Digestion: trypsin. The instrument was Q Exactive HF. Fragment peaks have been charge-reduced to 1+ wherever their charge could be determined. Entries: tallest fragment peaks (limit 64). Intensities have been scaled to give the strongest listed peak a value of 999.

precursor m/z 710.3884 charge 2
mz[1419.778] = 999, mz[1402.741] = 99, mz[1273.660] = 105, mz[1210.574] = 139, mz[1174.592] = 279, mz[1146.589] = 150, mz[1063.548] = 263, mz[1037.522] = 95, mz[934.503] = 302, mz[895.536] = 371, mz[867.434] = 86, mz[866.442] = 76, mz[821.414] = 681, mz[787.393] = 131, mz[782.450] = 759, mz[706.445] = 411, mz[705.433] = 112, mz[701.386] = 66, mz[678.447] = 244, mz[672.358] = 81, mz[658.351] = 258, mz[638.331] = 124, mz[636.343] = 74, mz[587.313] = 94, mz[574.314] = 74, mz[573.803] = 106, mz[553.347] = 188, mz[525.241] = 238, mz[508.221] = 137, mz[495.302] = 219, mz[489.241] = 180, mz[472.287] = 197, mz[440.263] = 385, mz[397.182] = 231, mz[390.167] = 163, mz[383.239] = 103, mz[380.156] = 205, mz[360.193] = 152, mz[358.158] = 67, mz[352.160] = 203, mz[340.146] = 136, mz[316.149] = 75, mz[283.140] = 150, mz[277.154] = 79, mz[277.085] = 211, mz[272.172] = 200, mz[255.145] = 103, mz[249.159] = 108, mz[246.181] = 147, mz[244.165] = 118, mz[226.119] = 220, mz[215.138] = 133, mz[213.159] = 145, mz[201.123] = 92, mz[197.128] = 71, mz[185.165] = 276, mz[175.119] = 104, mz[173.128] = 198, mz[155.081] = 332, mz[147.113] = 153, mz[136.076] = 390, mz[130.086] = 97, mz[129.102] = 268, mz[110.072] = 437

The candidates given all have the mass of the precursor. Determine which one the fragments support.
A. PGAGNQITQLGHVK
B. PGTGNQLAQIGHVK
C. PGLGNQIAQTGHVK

Answer: A (PGAGNQITQLGHVK).

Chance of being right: 0.99
Fragment ions: 1419.778 is p, 782.450 is y7, 110.072 is imm(H), 440.263 is y4, 895.536 is y8, 155.081 is b2, 1174.592 is b12, 129.102 is y1-H2O, 525.241 is b6, 397.182 is b5, 226.119 is b3, 380.156 is b5-NH3, 553.347 is y5, 147.113 is y1, 283.140 is b4, 246.181 is y2, 508.221 is b6-NH3, 638.331 is b7, 1273.660 is b13, 255.145 is a4, 383.239 is y3, 130.086 is y1-NH3, 1037.522 is b11, 867.434 is b9, 701.386 is p-H2O²⁺